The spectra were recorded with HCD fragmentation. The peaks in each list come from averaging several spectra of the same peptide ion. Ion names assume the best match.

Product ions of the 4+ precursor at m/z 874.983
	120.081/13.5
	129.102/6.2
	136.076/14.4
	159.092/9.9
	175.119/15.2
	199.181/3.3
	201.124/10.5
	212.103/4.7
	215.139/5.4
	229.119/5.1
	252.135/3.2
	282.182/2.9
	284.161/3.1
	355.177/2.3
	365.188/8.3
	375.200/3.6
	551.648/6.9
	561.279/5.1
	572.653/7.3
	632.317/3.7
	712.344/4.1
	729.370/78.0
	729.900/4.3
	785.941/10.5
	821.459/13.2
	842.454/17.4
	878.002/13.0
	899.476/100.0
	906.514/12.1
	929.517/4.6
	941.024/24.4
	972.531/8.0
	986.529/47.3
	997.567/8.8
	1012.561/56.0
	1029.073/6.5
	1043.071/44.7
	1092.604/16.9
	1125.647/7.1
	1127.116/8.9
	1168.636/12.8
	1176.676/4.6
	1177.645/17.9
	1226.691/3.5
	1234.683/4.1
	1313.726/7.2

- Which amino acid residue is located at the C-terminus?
  The residue is arginine (R).

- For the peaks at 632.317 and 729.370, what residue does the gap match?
  Between the peaks lies a gap of 97.053, matching proline (P), for which the residue mass is 97.053.

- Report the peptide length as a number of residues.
  Peptide length = 33 residues.

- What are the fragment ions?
  159.09: imm. W, 175.12: y1, 201.12: a2, 215.14: internal TI, 229.12: b2, 282.18: internal LPA, 355.18: internal PAW, 365.19: y6++, 375.20: y3, 561.28: y4, 632.32: y5, 712.34: y6-NH3, 729.37: y6, 785.94: b15++, 821.46: b16++, 842.45: y7, 878.00: b17++, 899.48: y8, 906.51: b18++, 986.53: b19++, 1012.56: y9, 1043.07: b20++, 1092.60: b21++, 1125.65: y10, 1127.12: b22-H2O++, 1176.68: b11, 1177.65: b23-H2O++, 1226.69: y11, 1234.68: b24-NH3++, 1313.73: y12

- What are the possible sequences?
  DLPQGSRPLLVSHGIALGC[Carbamidomethyl]LVSTILGLPAWAER
ID confidence: 99%

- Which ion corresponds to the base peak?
  m/z 899.476 represents y8, namely the last 8 residues (GLPAWAER), charge 1+.

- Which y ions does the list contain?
  y1, y3, y4, y5, y6, y7, y8, y9, y10, y11 and y12.